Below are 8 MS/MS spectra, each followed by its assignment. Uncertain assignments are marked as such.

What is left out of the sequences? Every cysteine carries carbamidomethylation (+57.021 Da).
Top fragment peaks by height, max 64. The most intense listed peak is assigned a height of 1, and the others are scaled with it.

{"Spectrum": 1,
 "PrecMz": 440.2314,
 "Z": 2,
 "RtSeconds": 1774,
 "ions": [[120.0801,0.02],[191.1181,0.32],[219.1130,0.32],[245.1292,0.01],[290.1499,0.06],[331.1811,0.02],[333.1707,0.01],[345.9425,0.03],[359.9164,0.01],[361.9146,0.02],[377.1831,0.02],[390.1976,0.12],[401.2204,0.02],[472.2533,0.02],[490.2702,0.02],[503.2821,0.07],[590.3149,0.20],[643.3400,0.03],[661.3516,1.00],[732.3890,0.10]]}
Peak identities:
- 290.1499: y2
- 377.1831: y3
- 490.2702: y4
- 732.3890: y6
- 390.1976: b3
- 503.2821: b4
- 590.3149: b5
- 472.2533: y4-H2O
- 120.0801: imm F
Suggested sequence: FIELSDR - fairly confident
Intensity explained: 26%; Bond coverage: 4 of 6

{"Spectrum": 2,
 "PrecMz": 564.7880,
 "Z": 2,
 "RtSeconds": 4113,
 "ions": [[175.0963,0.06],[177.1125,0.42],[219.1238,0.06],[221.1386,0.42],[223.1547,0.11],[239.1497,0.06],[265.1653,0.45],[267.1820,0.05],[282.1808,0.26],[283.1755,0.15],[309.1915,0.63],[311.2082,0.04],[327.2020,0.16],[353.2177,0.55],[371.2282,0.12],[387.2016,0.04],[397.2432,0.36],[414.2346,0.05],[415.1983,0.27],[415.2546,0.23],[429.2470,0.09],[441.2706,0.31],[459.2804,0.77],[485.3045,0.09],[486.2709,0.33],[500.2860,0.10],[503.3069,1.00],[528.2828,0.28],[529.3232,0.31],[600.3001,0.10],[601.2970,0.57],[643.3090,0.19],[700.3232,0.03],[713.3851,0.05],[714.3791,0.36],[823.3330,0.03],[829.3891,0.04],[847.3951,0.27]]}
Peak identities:
- 387.2016: y3
- 486.2709: y4
- 601.2970: y5
- 714.3791: y6
- 415.1983: b3
- 528.2828: b4
- 643.3090: b5
- 500.2860: a4
Suggested sequence: ED(me)RLDVDPR - tentative / E(me)DRLDVDPR - doubtful / EDR(me)LDVDPR - doubtful
The fragments leave the site open.

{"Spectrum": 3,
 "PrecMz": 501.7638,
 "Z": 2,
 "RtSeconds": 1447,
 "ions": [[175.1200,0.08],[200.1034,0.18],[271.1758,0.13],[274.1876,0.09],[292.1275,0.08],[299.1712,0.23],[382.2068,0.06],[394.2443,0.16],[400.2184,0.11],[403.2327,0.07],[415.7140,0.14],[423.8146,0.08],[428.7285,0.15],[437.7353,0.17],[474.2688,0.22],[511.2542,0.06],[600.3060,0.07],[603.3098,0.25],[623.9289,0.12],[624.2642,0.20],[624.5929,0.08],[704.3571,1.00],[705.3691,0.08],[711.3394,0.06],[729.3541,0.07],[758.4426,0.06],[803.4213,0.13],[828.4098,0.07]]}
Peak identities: -
Suggested sequence: unidentified

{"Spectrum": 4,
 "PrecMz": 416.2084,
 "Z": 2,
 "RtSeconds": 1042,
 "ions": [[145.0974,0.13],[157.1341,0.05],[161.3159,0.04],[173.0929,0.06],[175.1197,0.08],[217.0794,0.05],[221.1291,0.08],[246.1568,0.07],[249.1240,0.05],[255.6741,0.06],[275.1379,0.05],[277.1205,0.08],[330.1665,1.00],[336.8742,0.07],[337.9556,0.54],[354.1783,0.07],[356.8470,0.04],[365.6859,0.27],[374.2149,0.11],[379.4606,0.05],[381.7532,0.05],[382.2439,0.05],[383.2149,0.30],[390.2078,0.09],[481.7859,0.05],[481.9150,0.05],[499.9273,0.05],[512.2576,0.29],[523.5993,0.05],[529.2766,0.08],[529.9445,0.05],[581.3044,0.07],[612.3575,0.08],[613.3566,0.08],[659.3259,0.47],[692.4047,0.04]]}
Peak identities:
- 175.1197: y1
- 246.1568: y2
- 383.2149: y3
- 512.2576: y4
- 659.3259: y5
- 330.1665: y5 2+
- 365.6859: y6 2+
- 173.0929: b2
- 145.0974: a2
- 249.1240: internal-FE-CO
- 277.1205: internal-FE
Suggested sequence: TAFEHAR - confident
Intensity explained: 58%; Bond coverage: 6 of 6

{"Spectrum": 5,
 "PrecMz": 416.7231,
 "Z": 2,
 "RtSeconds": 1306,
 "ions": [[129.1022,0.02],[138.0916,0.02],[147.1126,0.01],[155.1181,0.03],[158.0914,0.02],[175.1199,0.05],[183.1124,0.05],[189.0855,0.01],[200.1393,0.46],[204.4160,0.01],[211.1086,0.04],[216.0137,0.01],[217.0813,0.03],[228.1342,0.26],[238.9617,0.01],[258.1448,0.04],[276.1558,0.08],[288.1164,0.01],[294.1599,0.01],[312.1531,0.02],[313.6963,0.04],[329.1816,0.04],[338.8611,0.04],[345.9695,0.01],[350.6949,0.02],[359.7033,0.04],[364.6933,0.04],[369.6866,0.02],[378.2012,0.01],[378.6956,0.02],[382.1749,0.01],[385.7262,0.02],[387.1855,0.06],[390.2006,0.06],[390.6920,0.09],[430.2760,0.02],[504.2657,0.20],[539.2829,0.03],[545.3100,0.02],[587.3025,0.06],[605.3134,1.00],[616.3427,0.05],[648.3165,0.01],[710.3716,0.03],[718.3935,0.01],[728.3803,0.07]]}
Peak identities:
- 147.1126: y1
- 276.1558: y2
- 504.2657: y4
- 605.3134: y5
- 718.3935: y6
- 359.7033: y6 2+
- 228.1342: b2
- 329.1816: b3
- 129.1022: y1-H2O
- 258.1448: y2-H2O
- 387.1855: y3-H2O
- 587.3025: y5-H2O
- 350.6949: y6-H2O 2+
- 211.1086: b2-NH3
- 312.1531: b3-NH3
- 539.2829: b5-H2O
- 200.1393: a2
Suggested sequence: NLTVQ(deam)EK - fairly confident
Intensity explained: 74%; Bond coverage: 5 of 6

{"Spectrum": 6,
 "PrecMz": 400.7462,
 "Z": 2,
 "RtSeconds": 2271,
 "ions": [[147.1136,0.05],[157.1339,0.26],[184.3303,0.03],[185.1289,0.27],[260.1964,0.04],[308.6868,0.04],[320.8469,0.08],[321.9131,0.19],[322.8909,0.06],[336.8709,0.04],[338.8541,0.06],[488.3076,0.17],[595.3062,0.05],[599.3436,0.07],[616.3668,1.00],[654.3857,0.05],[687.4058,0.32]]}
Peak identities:
- 147.1136: y1
- 260.1964: y2
- 488.3076: y4
- 616.3668: y5
- 308.6868: y5 2+
- 687.4058: y6
- 185.1289: b2
- 654.3857: b6
- 599.3436: y5-NH3
- 157.1339: a2
Suggested sequence: LAQDLLK - confident
Intensity explained: 82%; Bond coverage: 5 of 6

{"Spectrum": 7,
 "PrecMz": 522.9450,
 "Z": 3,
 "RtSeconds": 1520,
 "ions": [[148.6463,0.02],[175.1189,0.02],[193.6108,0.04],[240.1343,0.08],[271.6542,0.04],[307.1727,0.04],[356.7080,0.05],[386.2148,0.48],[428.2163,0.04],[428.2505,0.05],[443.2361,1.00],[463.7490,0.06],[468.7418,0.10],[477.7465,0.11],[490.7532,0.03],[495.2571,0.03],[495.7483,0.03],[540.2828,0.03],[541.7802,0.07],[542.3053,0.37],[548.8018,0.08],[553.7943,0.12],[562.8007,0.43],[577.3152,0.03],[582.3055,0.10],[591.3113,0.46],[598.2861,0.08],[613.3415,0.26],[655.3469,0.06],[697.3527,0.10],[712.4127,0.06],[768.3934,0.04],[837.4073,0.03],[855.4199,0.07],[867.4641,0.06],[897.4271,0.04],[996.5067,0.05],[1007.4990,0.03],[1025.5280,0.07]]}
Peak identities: -
Suggested sequence: no peptide assigned

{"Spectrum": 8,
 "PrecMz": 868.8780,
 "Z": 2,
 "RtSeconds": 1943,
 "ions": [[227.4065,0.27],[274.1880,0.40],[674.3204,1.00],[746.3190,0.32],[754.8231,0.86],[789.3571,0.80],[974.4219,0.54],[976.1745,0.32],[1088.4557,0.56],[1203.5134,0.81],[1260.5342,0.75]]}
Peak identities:
- 274.1880: y2
- 674.3204: y6
- 789.3571: y7
- 974.4219: y9
- 1088.4557: y10
- 1203.5134: y11
- 1260.5342: y12
- 754.8231: y14 2+
- 746.3190: y14-NH3 2+
Suggested sequence: VETFGDNQGN(deam)GNNDVR - fairly confident / VETFGDNQ(deam)GNGNNDVR - doubtful
The fragments leave the site open.
Intensity explained: 91%; Bond coverage: 8 of 15

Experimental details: Digestion enzyme: trypsin. These are CID spectra acquired on Orbitrap Fusion Lumos.